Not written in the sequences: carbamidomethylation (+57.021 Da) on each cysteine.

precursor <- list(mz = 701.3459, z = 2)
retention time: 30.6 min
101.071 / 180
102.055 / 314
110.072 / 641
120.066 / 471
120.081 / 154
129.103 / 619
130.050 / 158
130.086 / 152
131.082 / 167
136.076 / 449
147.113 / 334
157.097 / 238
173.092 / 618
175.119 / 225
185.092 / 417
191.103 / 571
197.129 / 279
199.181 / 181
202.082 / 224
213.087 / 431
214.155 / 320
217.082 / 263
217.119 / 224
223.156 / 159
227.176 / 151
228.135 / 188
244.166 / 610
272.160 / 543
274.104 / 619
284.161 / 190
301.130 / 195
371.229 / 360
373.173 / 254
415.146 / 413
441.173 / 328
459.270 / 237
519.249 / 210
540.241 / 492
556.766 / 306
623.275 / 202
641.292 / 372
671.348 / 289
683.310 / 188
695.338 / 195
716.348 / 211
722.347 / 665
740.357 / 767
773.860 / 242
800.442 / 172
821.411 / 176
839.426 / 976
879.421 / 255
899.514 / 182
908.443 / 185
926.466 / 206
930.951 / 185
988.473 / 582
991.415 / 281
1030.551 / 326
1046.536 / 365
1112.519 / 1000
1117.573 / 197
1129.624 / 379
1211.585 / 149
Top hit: TGNLHLKDESCK
Match probability: 0.50
Also possible: none
Marked peaks:
immonium E 102.055
immonium H 110.072
y1-18 129.103
y1-17 130.086
a2 131.082
y1 147.113
y9-17^2 556.766
y7 879.421
y9-17 1112.519

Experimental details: Organism of origin: Actinia fragacea. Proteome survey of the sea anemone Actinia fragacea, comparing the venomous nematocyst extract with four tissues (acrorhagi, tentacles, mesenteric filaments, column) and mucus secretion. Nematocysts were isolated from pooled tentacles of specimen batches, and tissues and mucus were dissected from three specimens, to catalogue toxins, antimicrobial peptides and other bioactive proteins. Sample conditions: extract: SDT buffer protein extract, trypsin digest. The protease used was trypsin. Acquisition: HCD on Q Exactive HF.